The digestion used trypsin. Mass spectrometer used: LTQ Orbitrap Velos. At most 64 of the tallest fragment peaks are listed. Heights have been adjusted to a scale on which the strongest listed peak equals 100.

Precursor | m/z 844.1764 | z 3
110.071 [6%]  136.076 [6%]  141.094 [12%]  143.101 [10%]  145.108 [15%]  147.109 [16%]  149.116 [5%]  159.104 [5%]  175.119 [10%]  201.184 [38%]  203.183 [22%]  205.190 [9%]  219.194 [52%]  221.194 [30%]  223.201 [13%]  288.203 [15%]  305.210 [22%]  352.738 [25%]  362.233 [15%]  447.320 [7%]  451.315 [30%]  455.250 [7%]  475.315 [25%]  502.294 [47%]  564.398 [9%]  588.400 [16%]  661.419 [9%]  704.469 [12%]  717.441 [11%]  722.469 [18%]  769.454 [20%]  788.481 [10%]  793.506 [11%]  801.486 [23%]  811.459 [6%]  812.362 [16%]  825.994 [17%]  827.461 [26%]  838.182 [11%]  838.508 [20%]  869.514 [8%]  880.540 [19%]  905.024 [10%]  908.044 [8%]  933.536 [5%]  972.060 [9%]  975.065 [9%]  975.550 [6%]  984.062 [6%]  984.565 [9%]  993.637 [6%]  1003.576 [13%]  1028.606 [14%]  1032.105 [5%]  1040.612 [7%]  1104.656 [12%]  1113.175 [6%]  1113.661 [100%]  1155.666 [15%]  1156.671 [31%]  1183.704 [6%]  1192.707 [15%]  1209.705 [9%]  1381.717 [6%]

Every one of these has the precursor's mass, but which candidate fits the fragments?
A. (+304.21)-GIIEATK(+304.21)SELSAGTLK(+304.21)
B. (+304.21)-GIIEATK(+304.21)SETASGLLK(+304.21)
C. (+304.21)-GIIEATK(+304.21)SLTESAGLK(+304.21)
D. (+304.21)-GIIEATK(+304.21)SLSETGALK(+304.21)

Answer: A
The number of matched b and y ions is 22 for A, 15 for B, 13 for C and 15 for D.

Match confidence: 99%
Interpreted peaks:
  305.210 tag ion
  352.738 y4-H2O++
  362.233 b1
  447.320 a2
  451.315 y1
  475.315 b2
  564.398 y2
  588.400 b3
  661.419 b7++
  704.469 y4-H2O
  717.441 b4
  722.469 y4
  769.454 b9++
  788.481 b5
  793.506 y5
  825.994 b10++
  838.182 parent-H2O+++
  838.508 parent-NH3+++
  869.514 b11++
  880.540 y6
  905.024 b12++
  933.536 b13++
  972.060 y13++
  975.065 b14-H2O++
  975.550 b14-NH3++
  984.062 b14++
  984.565 b14++ isotope
  993.637 y7
  1028.606 y14++
  1032.105 b15-NH3++
  1040.612 b15++
  1104.656 y8-H2O
  1209.705 y9